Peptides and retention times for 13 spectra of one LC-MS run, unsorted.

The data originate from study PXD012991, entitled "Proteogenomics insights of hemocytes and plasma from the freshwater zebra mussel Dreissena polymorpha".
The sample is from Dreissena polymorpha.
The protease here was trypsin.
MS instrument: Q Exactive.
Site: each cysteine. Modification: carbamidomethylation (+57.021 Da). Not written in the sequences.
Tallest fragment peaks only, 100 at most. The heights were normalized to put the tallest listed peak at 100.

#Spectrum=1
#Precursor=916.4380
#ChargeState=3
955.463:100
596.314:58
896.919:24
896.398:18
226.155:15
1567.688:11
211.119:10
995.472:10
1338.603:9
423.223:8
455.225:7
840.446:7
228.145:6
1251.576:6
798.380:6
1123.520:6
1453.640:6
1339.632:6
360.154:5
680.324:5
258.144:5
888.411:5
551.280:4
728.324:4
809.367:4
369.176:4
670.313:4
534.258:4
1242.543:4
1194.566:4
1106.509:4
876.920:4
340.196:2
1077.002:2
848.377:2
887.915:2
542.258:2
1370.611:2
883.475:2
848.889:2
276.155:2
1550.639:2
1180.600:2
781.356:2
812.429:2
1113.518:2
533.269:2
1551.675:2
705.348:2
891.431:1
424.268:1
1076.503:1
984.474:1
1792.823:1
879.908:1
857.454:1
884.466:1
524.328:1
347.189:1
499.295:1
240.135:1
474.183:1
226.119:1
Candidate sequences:
  ARPVGDPFDPKNDSGAQVSEEQFEK | 99%
What each peak is: b(9) at 955.463; b(6) at 596.314; y(16) 2+ at 896.919; y(7) at 896.398; internal-PK at 226.155; y(14) at 1567.688; b(2)-NH3 at 211.119; y(8) at 995.472; y(12) at 1338.603; y(3) at 423.223; internal-DPKN at 455.225; b(8) at 840.446; b(2) at 228.145; y(11) at 1251.576; y(9) at 1123.520; y(13) at 1453.640; internal-DPF at 360.154; y(5) at 680.324; y(2)-H2O at 258.144; y(16)-NH3 2+ at 888.411; y(4) at 551.280; y(6) at 809.367; internal-PVGD at 369.176; y(4)-NH3 at 534.258; y(10) at 1194.566; y(9)-NH3 at 1106.509; b(17) 2+ at 876.920; internal-PKN at 340.196; y(19) 2+ isotope at 1077.002; y(16)-H2O 2+ at 887.915; internal-PKNDS at 542.258; y(2) at 276.155; y(14)-NH3 at 1550.639; b(11) at 1180.600; y(4)-H2O at 533.269; b(13) 2+ at 705.348; b(4) at 424.268; y(19) 2+ at 1076.503; y(16) at 1792.823; b(7) 2+ at 347.189; internal-SEEQ at 474.183
RT: 47.5 min

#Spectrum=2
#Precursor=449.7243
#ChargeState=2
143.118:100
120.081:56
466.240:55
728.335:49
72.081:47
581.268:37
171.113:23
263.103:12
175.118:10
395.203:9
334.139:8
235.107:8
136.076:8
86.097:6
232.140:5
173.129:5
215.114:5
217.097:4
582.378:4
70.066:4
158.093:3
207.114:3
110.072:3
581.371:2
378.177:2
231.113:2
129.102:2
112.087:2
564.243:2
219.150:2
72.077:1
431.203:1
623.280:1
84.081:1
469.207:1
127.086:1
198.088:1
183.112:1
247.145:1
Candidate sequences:
  AVFDAYGR | 99%
What each peak is: a(2) at 143.118; imm(F) at 120.081; y(4) at 466.240; y(6) at 728.335; imm(V) at 72.081; y(5) at 581.268; b(2) at 171.113; internal-FD at 263.103; y(1) at 175.118; y(3) at 395.203; internal-FDA at 334.139; internal-AY at 235.107; imm(Y) at 136.076; y(2) at 232.140; y(2)-NH3 at 215.114; y(1)-NH3 at 158.093; internal-AY-CO at 207.114; y(3)-NH3 at 378.177; imm(R-NH3) at 112.087; y(5)-NH3 at 564.243; internal-VF-CO at 219.150; internal-VF at 247.145
RT: 42.0 min

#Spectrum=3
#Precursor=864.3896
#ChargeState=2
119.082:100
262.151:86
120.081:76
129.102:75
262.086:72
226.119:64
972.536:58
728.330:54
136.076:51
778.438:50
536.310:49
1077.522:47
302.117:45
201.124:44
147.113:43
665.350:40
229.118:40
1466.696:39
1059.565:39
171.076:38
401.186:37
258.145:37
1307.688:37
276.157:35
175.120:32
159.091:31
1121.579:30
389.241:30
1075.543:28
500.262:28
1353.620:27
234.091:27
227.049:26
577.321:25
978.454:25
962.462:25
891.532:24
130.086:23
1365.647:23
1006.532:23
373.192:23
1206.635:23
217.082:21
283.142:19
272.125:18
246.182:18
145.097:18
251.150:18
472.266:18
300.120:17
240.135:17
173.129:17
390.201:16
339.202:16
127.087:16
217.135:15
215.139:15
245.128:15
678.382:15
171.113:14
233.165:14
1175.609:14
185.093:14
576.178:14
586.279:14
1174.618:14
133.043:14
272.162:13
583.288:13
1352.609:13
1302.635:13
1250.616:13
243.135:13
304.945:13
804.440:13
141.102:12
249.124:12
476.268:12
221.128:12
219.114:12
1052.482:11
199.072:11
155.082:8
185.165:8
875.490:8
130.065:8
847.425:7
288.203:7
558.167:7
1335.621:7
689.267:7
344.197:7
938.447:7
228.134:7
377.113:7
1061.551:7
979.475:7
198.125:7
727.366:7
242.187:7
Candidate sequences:
  TCTDEDDIIEFIEK | 99%
What each peak is: imm(F) at 120.081; y(1)-H2O at 129.102; b(2) at 262.086; y(6) at 778.438; y(4) at 536.310; y(1) at 147.113; y(5) at 665.350; y(12) at 1466.696; y(2)-H2O at 258.145; y(2) at 276.157; y(9) at 1121.579; y(3) at 389.241; a(2) at 234.091; y(7) at 891.532; y(1)-NH3 at 130.086; y(11) at 1365.647; internal-IEF at 390.201; imm(C(cam)) at 133.043; y(10) at 1250.616; internal-CTD at 377.113
RT: 78.7 min

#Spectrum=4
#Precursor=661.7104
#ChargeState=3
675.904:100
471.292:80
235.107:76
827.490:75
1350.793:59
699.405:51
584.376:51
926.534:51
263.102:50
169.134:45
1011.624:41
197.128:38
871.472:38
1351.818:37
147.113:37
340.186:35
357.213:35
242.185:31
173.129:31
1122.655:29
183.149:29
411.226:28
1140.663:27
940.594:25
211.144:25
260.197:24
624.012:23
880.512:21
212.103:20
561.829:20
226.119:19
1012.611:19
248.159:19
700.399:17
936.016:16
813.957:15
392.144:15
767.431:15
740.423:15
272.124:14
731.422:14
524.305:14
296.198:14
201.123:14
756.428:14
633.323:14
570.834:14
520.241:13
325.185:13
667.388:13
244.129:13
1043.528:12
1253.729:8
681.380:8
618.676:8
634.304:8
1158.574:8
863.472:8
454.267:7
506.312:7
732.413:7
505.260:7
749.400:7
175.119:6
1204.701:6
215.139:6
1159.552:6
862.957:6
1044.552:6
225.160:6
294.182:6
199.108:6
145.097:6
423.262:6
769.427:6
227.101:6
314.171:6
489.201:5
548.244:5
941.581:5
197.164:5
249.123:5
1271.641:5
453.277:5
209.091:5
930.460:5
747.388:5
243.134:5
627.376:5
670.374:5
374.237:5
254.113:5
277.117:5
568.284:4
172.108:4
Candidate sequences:
  IKDFEPLEALKDLPNLK | 99%
What each peak is: y(12) 2+ at 675.904; y(4) at 471.292; internal-DF-CO at 235.107; y(7) at 827.490; y(12) at 1350.793; y(6) at 699.405; y(5) at 584.376; internal-DF at 263.102; y(9) at 1011.624; y(15) 2+ at 871.472; y(1) at 147.113; b(3)-NH3 at 340.186; b(3) at 357.213; b(2) at 242.185; y(10)-H2O at 1122.655; internal-PL-CO at 183.149; internal-PLEA at 411.226; y(10) at 1140.663; internal-PL at 211.144; y(2) at 260.197; y(16) 3+ at 624.012; internal-PN at 212.103; y(10)-H2O 2+ at 561.829; y(14) 2+ at 813.957; internal-DFE at 392.144; y(13) 2+ at 740.423; y(13)-H2O 2+ at 731.422; internal-PLEAL at 524.305; b(5) at 633.323; y(10) 2+ at 570.834; internal-KDFE at 520.241; internal-LPN at 325.185; y(12)-NH3 2+ at 667.388; b(4)-NH3 2+ at 244.129; b(9) at 1043.528; y(4)-NH3 at 454.267; y(9) 2+ at 506.312; internal-LE-CO at 215.139; y(15)-NH3 2+ at 862.957; b(2)-NH3 at 225.160; internal-EP-CO at 199.108; internal-EP at 227.101; internal-LEA at 314.171; internal-DFEP at 489.201; internal-FE-CO at 249.123; internal-EP-H2O at 209.091; internal-LE at 243.134; y(11) 2+ at 627.376; y(3) at 374.237; internal-FE at 277.117
RT: 75.9 min

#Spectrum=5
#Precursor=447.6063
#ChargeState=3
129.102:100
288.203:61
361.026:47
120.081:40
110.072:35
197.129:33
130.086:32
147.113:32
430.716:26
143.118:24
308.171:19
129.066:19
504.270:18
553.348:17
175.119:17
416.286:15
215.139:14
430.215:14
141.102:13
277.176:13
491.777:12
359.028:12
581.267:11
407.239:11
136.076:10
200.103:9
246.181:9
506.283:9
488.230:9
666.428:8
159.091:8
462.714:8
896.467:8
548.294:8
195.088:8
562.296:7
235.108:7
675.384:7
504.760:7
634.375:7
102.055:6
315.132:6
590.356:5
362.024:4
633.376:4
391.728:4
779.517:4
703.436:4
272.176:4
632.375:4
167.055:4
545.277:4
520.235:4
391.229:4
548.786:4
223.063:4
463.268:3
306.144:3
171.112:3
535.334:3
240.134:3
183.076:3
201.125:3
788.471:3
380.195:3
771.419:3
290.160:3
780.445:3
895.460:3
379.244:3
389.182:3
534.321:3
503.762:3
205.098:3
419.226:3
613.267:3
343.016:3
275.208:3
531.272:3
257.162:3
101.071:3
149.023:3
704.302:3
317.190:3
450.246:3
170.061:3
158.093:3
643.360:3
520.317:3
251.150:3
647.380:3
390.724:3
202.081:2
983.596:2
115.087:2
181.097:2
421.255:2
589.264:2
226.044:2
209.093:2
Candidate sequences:
  KQTGFLLHGLVK | 99%
What each peak is: y(1)-H2O at 129.102; b(2)-H2O 2+ at 120.081; imm(H) at 110.072; y(1)-NH3 at 130.086; y(1) at 147.113; internal-LHG at 308.171; y(5) at 553.348; y(4) at 416.286; y(5) 2+ at 277.176; b(9) 2+ at 491.777; internal-HGLV at 407.239; y(2) at 246.181; y(6) at 666.428; b(5) at 562.296; b(6) at 675.384; y(7) at 779.517; b(5)-NH3 at 545.277; b(8) 2+ at 463.268; internal-TGF at 306.144; b(2)-NH3 at 240.134; b(7) at 788.471; y(10)-NH3 2+ at 534.321; internal-TGFL at 419.226; b(2) at 257.162; imm(Q) at 101.071; y(9) at 983.596; internal-LLHG at 421.255
RT: 43.2 min

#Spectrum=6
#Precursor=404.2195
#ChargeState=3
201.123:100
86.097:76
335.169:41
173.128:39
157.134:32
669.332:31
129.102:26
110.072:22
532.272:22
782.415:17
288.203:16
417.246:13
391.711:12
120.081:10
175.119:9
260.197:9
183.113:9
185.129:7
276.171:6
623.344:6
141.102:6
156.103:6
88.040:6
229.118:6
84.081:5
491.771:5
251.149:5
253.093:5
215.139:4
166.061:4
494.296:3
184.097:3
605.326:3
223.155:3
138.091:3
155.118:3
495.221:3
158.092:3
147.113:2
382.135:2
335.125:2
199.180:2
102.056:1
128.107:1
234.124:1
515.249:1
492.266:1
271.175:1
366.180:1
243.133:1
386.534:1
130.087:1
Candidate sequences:
  DLSIIHDELR | 99%
What each peak is: a(2) at 201.123; imm(L/I) at 86.097; y(5) 2+ at 335.169; y(5) at 669.332; imm(H) at 110.072; y(4) at 532.272; y(6) at 782.415; y(2) at 288.203; y(3) at 417.246; y(6) 2+ at 391.711; y(1) at 175.119; a(1) at 88.040; b(2) at 229.118; y(8) 2+ at 491.771; internal-IH at 251.149; internal-HD at 253.093; internal-EL-CO at 215.139; internal-IH-CO at 223.155; internal-IHDE at 495.221; y(1)-NH3 at 158.092; internal-HDE at 382.135; imm(E) at 102.056; y(4)-NH3 at 515.249; y(2)-NH3 at 271.175; internal-IHD at 366.180; internal-EL at 243.133
RT: 58.0 min

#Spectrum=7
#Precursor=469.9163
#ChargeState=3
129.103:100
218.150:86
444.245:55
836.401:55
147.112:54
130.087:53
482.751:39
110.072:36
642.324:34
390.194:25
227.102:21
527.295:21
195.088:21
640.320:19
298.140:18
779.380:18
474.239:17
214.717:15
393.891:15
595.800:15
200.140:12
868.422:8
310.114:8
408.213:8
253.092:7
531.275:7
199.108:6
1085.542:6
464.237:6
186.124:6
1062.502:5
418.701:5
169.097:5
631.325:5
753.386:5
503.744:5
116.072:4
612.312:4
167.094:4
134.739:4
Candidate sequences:
  KGHDAIRADPEAK | 99%
What each peak is: y(1)-H2O at 129.103; y(2) at 218.150; y(4) at 444.245; y(1) at 147.112; y(1)-NH3 at 130.087; b(9) 2+ at 482.751; imm(H) at 110.072; internal-PE at 227.102; internal-GH at 195.088; y(12) 2+ at 640.320; internal-PEA at 298.140; b(9)-NH3 2+ at 474.239; b(11) 2+ at 595.800; y(2)-H2O at 200.140; internal-GHD at 310.114; y(11) 3+ at 408.213; internal-HD at 253.092; b(10) 2+ at 531.275; internal-PE-CO at 199.108; y(10) at 1085.542; precursor-NH3 3+ at 464.237; b(2) at 186.124; b(2)-NH3 at 169.097; b(12) 2+ at 631.325; internal-GH-CO at 167.094
RT: 10.7 min

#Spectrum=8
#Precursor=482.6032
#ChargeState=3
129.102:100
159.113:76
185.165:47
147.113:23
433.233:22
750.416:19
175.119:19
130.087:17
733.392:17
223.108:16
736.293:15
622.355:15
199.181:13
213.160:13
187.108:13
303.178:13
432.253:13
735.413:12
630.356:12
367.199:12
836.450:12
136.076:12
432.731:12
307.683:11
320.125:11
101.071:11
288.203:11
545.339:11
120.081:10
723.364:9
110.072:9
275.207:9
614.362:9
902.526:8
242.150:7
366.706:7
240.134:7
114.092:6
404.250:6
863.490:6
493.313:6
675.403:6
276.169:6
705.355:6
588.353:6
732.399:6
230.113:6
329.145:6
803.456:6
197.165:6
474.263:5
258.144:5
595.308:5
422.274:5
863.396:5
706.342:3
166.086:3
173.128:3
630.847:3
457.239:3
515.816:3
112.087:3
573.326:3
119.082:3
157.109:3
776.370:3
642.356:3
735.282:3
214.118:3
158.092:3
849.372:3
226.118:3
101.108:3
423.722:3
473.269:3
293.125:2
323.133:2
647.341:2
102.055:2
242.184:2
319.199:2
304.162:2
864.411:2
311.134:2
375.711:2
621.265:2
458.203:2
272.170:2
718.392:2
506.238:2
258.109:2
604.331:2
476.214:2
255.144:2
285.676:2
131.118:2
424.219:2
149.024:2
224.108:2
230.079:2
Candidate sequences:
  SVNDKVQSAIKEK | 99%
What each peak is: y(1)-H2O at 129.102; a(2) at 159.113; y(1) at 147.113; y(1)-NH3 at 130.087; b(2) at 187.108; y(11) 2+ at 630.356; imm(Q) at 101.071; y(8) at 902.526; y(3) at 404.250; y(6) at 675.403; internal-VND at 329.145; y(7) at 803.456; y(2)-H2O at 258.144; internal-VNDK at 457.239; y(9) 2+ at 515.816; y(10) 2+ at 573.326; imm(K) at 101.108; imm(E) at 102.055
RT: 24.2 min

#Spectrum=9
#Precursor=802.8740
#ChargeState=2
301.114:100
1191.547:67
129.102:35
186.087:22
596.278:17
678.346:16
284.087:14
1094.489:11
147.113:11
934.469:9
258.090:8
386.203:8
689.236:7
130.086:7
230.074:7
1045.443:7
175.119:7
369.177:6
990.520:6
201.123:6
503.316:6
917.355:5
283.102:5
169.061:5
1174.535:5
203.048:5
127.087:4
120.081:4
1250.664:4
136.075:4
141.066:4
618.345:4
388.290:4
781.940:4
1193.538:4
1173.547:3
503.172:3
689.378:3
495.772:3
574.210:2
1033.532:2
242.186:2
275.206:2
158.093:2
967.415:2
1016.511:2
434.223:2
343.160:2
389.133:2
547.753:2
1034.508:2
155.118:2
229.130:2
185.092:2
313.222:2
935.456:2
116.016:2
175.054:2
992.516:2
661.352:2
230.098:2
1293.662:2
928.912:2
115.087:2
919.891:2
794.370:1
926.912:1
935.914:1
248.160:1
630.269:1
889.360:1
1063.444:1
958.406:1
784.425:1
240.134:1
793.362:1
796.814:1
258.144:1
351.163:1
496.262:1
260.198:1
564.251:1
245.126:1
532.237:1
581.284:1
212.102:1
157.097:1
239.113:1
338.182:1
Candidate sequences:
  ANDLPCMNADDLKK | 99%
What each peak is: b(3) at 301.114; y(10) at 1191.547; y(1)-H2O at 129.102; b(2) at 186.087; y(10) 2+ at 596.278; b(3)-NH3 at 284.087; y(9) at 1094.489; y(1) at 147.113; y(8) at 934.469; internal-PC at 258.090; internal-PCMNAD at 689.236; y(1)-NH3 at 130.086; y(4) at 503.316; b(3)-H2O at 283.102; b(2)-NH3 at 169.061; y(10)-NH3 at 1174.535; y(5) at 618.345; y(3) at 388.290; y(10)-H2O at 1173.547; internal-PCMN at 503.172; y(6) at 689.378; internal-PCMNA at 574.210; internal-LK at 242.186; y(2) at 275.206; a(2) at 158.093; internal-NDL at 343.160; internal-PCM at 389.133; y(9) 2+ at 547.753; precursor-NH3 2+ at 794.370
RT: 42.1 min

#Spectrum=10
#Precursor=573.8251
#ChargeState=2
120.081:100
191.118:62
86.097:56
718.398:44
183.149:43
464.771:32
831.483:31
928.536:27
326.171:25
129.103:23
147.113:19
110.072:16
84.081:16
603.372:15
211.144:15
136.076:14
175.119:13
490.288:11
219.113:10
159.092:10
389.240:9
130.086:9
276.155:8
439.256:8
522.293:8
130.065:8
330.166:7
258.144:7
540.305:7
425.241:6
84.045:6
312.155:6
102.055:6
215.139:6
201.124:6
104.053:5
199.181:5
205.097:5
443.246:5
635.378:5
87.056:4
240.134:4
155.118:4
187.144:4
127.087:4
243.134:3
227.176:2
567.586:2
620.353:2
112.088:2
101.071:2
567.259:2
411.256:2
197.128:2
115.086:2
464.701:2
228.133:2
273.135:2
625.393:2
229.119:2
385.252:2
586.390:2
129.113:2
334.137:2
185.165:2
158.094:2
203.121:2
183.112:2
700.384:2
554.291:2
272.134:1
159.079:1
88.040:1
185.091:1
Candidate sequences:
  AFPLDLTLEK | 99%
What each peak is: imm(F) at 120.081; a(2) at 191.118; imm(L/I) at 86.097; y(6) at 718.398; internal-PL-CO at 183.149; y(8) 2+ at 464.771; y(7) at 831.483; y(8) at 928.536; internal-PLD at 326.171; y(1)-H2O at 129.103; y(1) at 147.113; imm(K-NH3) at 84.081; y(5) at 603.372; internal-PL at 211.144; y(4) at 490.288; b(2) at 219.113; y(3) at 389.240; y(1)-NH3 at 130.086; y(2) at 276.155; internal-PLDL at 439.256; internal-DLT at 330.166; y(2)-H2O at 258.144; internal-PLDLT at 540.305; imm(E-H2O) at 84.045; internal-DLT-H2O at 312.155; imm(E) at 102.055; internal-LT at 215.139; internal-LD-CO at 201.124; internal-LT-CO at 187.144; internal-LE at 243.134; internal-LT-H2O at 197.128; internal-LD at 229.119; y(6)-H2O at 700.384; imm(D) at 88.040
RT: 76.1 min

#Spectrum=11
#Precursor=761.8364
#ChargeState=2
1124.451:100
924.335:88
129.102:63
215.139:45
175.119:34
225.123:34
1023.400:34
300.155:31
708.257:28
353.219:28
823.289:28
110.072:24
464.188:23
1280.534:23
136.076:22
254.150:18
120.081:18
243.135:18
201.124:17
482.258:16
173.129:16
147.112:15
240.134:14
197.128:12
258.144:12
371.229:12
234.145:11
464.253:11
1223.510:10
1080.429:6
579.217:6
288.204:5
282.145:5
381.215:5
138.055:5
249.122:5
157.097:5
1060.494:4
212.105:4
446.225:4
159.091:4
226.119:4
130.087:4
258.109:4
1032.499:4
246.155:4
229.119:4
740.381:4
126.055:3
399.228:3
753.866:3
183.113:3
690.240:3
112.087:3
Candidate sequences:
  ELGVTVTDEDCER | 99%
What each peak is: y(9) at 1124.451; y(7) at 924.335; internal-GV-CO at 129.102; a(2) at 215.139; y(1) at 175.119; b(2)-H2O at 225.123; y(8) at 1023.400; b(3) at 300.155; y(5) at 708.257; y(6) at 823.289; y(3) at 464.188; y(11) at 1280.534; b(2) at 243.135; internal-VT at 201.124; b(5)-H2O at 482.258; internal-VT-CO at 173.129; internal-GVT-H2O at 240.134; internal-GVT at 258.144; a(4) at 371.229; y(10) at 1223.510; y(4) at 579.217; b(3)-H2O at 282.145; b(4)-H2O at 381.215; internal-GV at 157.097; b(4) at 399.228; internal-VT-H2O at 183.113; y(5)-H2O at 690.240; imm(R-NH3) at 112.087
RT: 42.9 min

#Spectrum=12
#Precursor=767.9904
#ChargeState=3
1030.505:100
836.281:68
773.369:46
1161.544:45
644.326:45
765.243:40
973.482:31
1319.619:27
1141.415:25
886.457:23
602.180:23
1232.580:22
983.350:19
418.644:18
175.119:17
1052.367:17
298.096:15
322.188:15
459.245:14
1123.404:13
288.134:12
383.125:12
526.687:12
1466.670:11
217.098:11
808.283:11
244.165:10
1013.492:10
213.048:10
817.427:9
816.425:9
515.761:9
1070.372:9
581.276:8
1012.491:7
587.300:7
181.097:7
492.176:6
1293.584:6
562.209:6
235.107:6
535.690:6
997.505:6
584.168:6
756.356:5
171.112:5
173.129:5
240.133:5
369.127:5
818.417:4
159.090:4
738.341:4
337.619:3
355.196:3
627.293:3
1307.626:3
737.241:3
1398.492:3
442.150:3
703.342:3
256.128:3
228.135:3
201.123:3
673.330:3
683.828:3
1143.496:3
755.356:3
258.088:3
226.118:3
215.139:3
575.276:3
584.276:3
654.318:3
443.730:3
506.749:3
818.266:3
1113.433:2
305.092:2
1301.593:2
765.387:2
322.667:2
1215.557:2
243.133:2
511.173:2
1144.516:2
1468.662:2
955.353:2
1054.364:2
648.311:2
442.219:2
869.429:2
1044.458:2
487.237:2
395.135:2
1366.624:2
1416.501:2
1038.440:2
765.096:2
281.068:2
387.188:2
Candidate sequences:
  HCGSCYAFSAMGSLEGQHFR | 99%
What each peak is: y(9) at 1030.505; b(7) at 836.281; y(6) at 773.369; y(10) at 1161.544; y(5) at 644.326; b(6) at 765.243; y(8) at 973.482; y(12) at 1319.619; b(10) at 1141.415; y(7) at 886.457; b(5) at 602.180; y(11) at 1232.580; b(8) at 983.350; b(7) 2+ at 418.644; y(1) at 175.119; b(9)-H2O at 1052.367; b(2) at 298.096; y(2) at 322.188; y(3) at 459.245; b(10)-H2O at 1123.404; b(6) 2+ at 383.125; b(9)-H2O 2+ at 526.687; y(13) at 1466.670; a(7) at 808.283; y(9) 2+ at 515.761; b(9) at 1070.372; y(10) 2+ at 581.276; y(9)-H2O at 1012.491; y(4) at 587.300; b(8) 2+ at 492.176; b(10)-H2O 2+ at 562.209; internal-YA at 235.107; b(9) 2+ at 535.690; b(5)-H2O at 584.168; internal-SL-CO at 173.129; y(5)-NH3 at 627.293; b(13)-H2O at 1398.492; b(4) at 442.150; internal-SL at 201.123; y(6)-H2O at 755.356; internal-LE-CO at 215.139; y(7) 2+ at 443.730; y(9)-H2O 2+ at 506.749; b(7)-H2O at 818.266; internal-CGS at 305.092; y(12)-H2O at 1301.593; y(5) 2+ at 322.667; y(11)-NH3 at 1215.557; internal-LE at 243.133; y(10)-NH3 at 1144.516; a(8) at 955.353; y(3)-NH3 at 442.219; y(7)-NH3 at 869.429; internal-CYA at 395.135; b(13) at 1416.501; y(6) 2+ at 387.188
RT: 54.0 min

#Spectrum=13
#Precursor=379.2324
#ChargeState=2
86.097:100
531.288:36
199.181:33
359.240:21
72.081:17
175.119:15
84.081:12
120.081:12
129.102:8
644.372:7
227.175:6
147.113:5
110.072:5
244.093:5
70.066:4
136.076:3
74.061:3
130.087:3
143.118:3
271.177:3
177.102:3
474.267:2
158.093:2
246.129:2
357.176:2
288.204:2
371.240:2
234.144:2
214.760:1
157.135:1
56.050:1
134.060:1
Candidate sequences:
  LLGDALR | 99%
What each peak is: imm(L/I) at 86.097; y(5) at 531.288; a(2) at 199.181; y(3) at 359.240; y(1) at 175.119; y(6) at 644.372; b(2) at 227.175; internal-GDA at 244.093; y(2)-NH3 at 271.177; y(4) at 474.267; y(1)-NH3 at 158.093; internal-LGDA at 357.176; y(2) at 288.204
RT: 44.7 min